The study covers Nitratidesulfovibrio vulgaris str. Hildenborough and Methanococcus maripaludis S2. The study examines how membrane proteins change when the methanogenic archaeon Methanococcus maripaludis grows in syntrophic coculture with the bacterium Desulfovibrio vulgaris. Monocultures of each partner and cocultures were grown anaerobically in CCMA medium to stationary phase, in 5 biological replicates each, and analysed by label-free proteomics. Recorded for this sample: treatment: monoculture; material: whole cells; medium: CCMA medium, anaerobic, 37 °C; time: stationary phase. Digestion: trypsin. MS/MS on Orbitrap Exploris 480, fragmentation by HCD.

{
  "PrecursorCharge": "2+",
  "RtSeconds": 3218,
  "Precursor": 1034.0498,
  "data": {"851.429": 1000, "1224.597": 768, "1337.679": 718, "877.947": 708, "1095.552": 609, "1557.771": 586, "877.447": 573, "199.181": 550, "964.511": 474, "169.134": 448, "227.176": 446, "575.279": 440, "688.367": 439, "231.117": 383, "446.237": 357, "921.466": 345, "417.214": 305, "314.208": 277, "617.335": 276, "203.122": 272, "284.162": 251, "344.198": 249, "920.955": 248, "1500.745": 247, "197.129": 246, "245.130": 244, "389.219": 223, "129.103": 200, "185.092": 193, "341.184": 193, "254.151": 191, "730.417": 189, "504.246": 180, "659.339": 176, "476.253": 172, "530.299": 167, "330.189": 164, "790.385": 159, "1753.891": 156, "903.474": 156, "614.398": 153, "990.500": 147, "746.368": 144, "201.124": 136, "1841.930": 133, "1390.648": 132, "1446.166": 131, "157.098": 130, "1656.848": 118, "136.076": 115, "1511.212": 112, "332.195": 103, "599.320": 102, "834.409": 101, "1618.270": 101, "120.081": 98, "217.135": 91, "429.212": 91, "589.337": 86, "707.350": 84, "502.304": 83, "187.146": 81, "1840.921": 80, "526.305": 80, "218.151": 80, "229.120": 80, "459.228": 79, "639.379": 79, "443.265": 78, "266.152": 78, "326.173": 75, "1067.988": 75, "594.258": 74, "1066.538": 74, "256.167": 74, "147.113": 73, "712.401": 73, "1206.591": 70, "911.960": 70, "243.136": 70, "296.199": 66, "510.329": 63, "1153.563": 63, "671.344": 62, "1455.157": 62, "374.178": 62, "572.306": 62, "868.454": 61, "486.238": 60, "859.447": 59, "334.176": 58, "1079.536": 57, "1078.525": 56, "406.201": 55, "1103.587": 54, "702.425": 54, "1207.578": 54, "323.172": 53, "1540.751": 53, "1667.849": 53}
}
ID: LISPVGYLEMIYLENNAK
Confidence: high, 99%
Modifications: none
Elemental formula: C95H151N21O28S
Precursor mass error: +4.5 ppm
Bonds covered: 16 of 17
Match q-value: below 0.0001
Neutral mass: 2066.085 Da
Fragment assignments:
* 851.429 = y7
* 1224.597 = y10
* 1337.679 = y11
* 877.947 = y15++ M+1
* 1095.552 = y9
* 1557.771 = y13
* 877.447 = y15++
* 199.181 = a2
* 964.511 = y8
* 169.134 = PV-CO internal
* 227.176 = b2
* 575.279 = y5
* 688.367 = y6
* 446.237 = y4
* 417.214 = PVGY internal
* 314.208 = b3
* 284.162 = SPV internal
* 920.955 = y16++
* 1500.745 = y12
* 197.129 = PV internal
* 129.103 = y1-H2O
* 185.092 = SP internal
* 341.184 = SPVG internal
* 254.151 = PVG internal
* 730.417 = b7
* 659.339 = PVGYLE internal
* 530.299 = PVGYL internal
* 1753.891 = y15
* 201.124 = y2-NH3
* 1841.930 = y16 M+1
* 157.098 = VG internal
* 1656.848 = y14
* 136.076 = Imm-Y
* 332.195 = y3
* 834.409 = y7-NH3
* 429.212 = y4-NH3
* 1840.921 = y16
* 218.151 = y2
* 266.152 = SPV-H2O internal
* 147.113 = y1
* 712.401 = b7-H2O
* 1206.591 = y10-H2O
* 911.960 = y16-H2O++
* 243.136 = LE internal
* 296.199 = b3-H2O
* 510.329 = b5
* 671.344 = y6-NH3
* 374.178 = LEM internal
* 334.176 = GYL internal
* 1079.536 = y9-NH3 M+1
* 1078.525 = y9-NH3
* 406.201 = YLE internal
* 1103.587 = b10
* 702.425 = a7
* 1207.578 = y10-NH3
* 1540.751 = y13-NH3